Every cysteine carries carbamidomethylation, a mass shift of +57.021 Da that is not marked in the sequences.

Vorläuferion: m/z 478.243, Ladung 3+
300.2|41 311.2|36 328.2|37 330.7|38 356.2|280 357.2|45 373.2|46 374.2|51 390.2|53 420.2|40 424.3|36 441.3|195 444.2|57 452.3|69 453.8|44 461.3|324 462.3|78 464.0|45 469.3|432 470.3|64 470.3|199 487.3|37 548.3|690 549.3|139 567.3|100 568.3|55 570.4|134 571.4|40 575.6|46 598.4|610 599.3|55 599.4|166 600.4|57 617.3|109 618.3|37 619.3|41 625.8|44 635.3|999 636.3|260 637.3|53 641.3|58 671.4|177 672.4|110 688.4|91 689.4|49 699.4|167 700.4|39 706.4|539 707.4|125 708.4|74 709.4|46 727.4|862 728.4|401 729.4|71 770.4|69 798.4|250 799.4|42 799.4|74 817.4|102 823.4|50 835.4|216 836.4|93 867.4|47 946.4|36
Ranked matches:
- RAQLEEASSARSQ	0.99
PTMs: none
Calculated monoisotopic mass: 1431.7066 Da
Intensity explained: 77%
Backbone bonds with an ion: 8 of 12
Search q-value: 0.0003
Source protein: Alpha-internexin (INA, Q16352)
Organism: Homo sapiens
Observed mass: 1431.707 Da
Cleavage: one end was not made by the enzyme
Marked peaks: 390.2 (y3), 461.3 (y4), 548.3 (y5), 635.3 (y6), 706.4 (y7), 835.4 (y8), 356.2 (b3), 469.3 (b4), 598.4 (b5), 727.4 (b6), 798.4 (b7), 373.2 (y3-NH3), 444.2 (y4-NH3), 617.3 (y6-H2O), 688.4 (y7-H2O), 817.4 (y8-H2O), 452.3 (b4-NH3), 867.4 (b8-H2O), 328.2 (a3), 441.3 (a4), 570.4 (a5), 357.2 (b3 13C), 462.3 (y4 13C), 470.3 (b4 13C), 549.3 (y5 13C), 599.3 (b5 13C), 636.3 (y6 13C), 707.4 (y7 13C), 728.4 (b6 13C), 799.4 (b7 13C), 836.4 (y8 13C)

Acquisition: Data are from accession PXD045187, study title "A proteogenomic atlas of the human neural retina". The sample originates from Homo sapiens. Proteogenomic atlas of the healthy human neural retina, combining long-read RNA sequencing, whole-genome sequencing and shotgun proteomics to find novel transcript and protein isoforms. Neural retina from three donors without visual impairment was digested with several proteases to maximise coverage and searched against a custom database of predicted novel open reading frames. Experimental condition: material: neural retina; clinical group: healthy (no visual impairment). Enzyme used for proteolysis: chymotrypsin. The mass spectrometer was timsTOF Pro 2. Fragment masses are of low resolution, good to about 0.5 m/z.